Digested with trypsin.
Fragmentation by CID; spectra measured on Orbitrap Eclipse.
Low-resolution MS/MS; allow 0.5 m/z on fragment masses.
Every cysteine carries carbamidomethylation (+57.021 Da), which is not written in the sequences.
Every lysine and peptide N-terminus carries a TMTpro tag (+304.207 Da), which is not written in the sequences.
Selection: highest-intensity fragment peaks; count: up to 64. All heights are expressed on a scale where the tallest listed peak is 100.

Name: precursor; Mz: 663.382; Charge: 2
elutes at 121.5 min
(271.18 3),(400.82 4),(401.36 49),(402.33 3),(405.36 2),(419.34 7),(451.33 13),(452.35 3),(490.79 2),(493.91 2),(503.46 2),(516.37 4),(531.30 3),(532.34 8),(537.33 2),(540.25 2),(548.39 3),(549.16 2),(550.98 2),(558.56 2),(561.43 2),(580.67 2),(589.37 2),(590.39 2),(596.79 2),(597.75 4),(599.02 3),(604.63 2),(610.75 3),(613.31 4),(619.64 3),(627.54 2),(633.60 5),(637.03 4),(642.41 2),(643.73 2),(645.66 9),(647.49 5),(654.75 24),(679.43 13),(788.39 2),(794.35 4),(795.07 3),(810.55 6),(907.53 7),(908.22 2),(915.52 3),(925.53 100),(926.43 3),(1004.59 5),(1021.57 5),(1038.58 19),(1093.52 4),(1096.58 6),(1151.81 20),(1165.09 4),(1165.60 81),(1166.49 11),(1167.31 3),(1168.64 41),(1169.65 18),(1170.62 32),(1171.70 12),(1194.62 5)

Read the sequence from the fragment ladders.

The neutral mass is 1324.749 Da for the 2+ precursor at m/z 663.382.

We read the y series from the C-terminus, starting from water plus a proton (19.018):
y(n) 401.36: +382.34 = residues not identified by this step
y(n) 516.37: +115.01 = D
y(n) 647.49: +131.12 = M
From the final y ion to the whole peptide (MH+): 678.27 = residues not identified by this step

The b series is read from the N-terminus and starts from a proton (1.007):
b1 419.34: +418.33 = N with the terminal +304.21
b2 532.34: +113.00 = L/I
b3 679.43: +147.09 = F
b4 810.55: +131.12 = M
b5 925.53: +114.98 = D
b6 1038.58: +113.05 = L/I
b7 1151.81: +113.23 = L/I
The whole peptide (MH+ - H2O) lies 155.94 above the last b ion, matching R

Peptide matched to the spectrum: NLFMDLLR, computed mass 1324.750 Da. Caveat: nothing in these steps tells L from I.

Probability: 99%
Marked peaks:
- 271.18: y2-NH3
- 401.36: y3
- 402.33: y3 isotope
- 419.34: b1
- 516.37: y4
- 532.34: b2
- 647.49: y5
- 654.75: prec-H2O^2+
- 679.43: b3
- 810.55: b4
- 925.53: b5
- 926.43: b5 isotope
- 1021.57: b6-NH3
- 1038.58: b6
- 1151.81: b7